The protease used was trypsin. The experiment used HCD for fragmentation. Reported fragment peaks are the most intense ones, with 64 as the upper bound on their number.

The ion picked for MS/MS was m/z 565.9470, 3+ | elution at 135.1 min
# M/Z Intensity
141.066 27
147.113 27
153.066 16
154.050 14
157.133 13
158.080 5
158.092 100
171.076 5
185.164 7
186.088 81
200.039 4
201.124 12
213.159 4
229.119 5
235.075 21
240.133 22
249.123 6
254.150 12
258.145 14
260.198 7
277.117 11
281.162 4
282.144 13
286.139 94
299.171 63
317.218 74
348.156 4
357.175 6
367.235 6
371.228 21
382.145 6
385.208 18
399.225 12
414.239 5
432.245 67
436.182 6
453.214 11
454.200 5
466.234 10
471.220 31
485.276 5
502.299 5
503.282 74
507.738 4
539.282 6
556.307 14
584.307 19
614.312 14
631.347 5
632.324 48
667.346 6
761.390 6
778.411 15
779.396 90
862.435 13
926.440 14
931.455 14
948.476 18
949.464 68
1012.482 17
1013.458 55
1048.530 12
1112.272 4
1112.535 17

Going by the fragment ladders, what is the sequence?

Precursor at m/z 565.9470 and 3+, hence neutral mass 1694.819 Da.

Reading the y ions from the C-terminus, with water plus a proton (19.018) as the start:
y1 147.113: +128.095 = K
y2 260.198: +113.085 = L/I
y3 317.218: +57.020 = G
y4 432.245: +115.027 = a gap consistent with D
y5 503.282: +71.037 = A
y6 632.324: +129.042 = E
y7 779.396: +147.072 = F
y9 1013.458: +234.062 = a gap that may be M(+15.99) + S (this step gives no order)
y10 1112.535: +99.077 = V
From the last y ion up to MH+: 583.29 = an unread stretch

b series, N-terminal residue first, counted from a proton (1.007):
b2 186.088: +185.081 = a gap that may be A + N, or G + Q (this step gives no order)
b3 299.171: +113.083 = L/I
b5 471.220: +172.049 = a gap that may be D + G (this step gives no order)
b6 584.307: +113.087 = L/I

Putting the steps together: [gap 185.081]L[gap 172.049]LV[gap 234.062]FEA[gap 115.027]GLK. This is not a full sequence. Any L could be I.

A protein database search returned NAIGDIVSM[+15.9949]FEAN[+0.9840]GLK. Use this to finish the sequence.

185.081 = NA (calculated 185.080)
172.049 = GD (calculated 172.048)
234.062 = SM[+15.9949] (calculated 234.067)
115.027 = N[+0.9840] (calculated 115.027)
Its calculated mass is 1694.819 Da, and the precursor gives 1694.819.

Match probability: 99%
Assignments:
147.11	y1
260.20	y2
317.22	y3
432.25	y4
503.28	y5
632.32	y6
779.40	y7
1013.46	y9
1112.54	y10
186.09	b2
299.17	b3
471.22	b5
584.31	b6
614.31	y6-H2O
761.39	y7-H2O
862.44	y8-CH4SO
949.46	y9-CH4SO
1048.53	y10-CH4SO
281.16	b3-H2O
282.14	b3-NH3
453.21	b5-H2O
158.09	a2
556.31	a6
185.16	int. IV-CO
201.12	int. DI-CO
213.16	int. IV
229.12	int. DI
235.08	int. SM[+15.9949]
249.12	int. FE-CO
277.12	int. FE
286.14	int. IGD
348.16	int. FEA
357.18	int. AIGD
382.15	int. SM[+15.9949]F
385.21	int. GDIV
399.23	int. IGDI